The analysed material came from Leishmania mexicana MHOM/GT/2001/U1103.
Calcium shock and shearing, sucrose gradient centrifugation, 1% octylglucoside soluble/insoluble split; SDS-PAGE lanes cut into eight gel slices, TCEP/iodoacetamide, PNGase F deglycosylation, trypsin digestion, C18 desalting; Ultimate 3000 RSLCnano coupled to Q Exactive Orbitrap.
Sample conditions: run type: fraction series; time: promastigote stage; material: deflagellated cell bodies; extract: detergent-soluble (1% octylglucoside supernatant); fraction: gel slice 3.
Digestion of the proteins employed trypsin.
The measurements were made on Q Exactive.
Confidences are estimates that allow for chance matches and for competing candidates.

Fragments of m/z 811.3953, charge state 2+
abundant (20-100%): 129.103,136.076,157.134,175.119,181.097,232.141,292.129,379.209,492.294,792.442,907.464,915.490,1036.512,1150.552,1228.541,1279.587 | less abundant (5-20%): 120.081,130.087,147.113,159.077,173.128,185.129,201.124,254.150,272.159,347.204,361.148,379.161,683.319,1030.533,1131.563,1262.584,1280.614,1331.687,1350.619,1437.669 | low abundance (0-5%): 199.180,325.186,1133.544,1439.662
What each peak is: 175.119: y_1; 232.141: y_2; 379.209: y_3; 492.294: y_4; 792.442: y_7; 907.464: y_8; 1036.512: y_9; 1150.552: y_10; 1279.587: y_11; 1350.619: y_12; 1437.669: y_13; 185.129: b_2; 272.159: b_3; 254.150: b_3-H2O; 325.186: b_4-H2O; 157.134: a_2; 159.077: int SA; 173.128: int LS-CO; 201.124: int LS; 120.081: immonium F
Suggested sequence: ALSAENEN[+0.9840]NSVLFGR
Assignment confidence: 0.95
Formula: C68H108N20O26 | Theoretical neutral mass: 1620.7744 Da | Mass error: +1.0 ppm | Share of listed intensity explained: 53% | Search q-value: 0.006 | Protein: Gpi transamidase component (LMXM_33_2730, E9B563) | Residues: 147-161 | Measured neutral mass: 1620.776 Da